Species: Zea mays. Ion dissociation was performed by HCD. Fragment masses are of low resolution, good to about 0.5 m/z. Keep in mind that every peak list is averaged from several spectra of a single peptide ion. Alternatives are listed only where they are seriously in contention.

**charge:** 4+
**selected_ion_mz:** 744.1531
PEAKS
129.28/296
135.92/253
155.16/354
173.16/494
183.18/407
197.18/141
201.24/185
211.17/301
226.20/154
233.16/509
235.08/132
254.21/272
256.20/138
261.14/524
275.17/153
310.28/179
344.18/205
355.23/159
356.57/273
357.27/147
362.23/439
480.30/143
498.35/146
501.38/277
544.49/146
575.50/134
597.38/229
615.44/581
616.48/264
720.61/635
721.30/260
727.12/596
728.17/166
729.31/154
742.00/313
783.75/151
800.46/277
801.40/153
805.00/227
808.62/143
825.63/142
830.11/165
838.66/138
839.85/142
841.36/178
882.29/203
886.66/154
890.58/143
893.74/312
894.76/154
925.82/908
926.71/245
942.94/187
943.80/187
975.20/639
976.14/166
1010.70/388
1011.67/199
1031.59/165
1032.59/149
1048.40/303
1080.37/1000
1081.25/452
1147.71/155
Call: SLPYTPGVPLVSM[+15.9949]YPHAHPLAIDLLQK (99%)
Modifications: oxidation on M13
Elemental formula: C139H217N33O37S
Explained intensity: 42%
Bond coverage: 14 of 26
Fragment assignments: y2 at 275.17; y4 at 501.38; y7 at 800.46; y9 at 1010.70; y10 at 1147.71; y13^2 at 727.12; y14^2 at 808.62; y15^2 at 882.29; y16^2 at 925.82; y17^2 at 975.20; y19^2 at 1080.37; y19^3 at 720.61; y22^3 at 805.00; y23^3 at 838.66; b2 at 201.24; b2-18 at 183.18; a2 at 173.16; Y immonium at 135.92; y7 13C at 801.40; y9 13C at 1011.67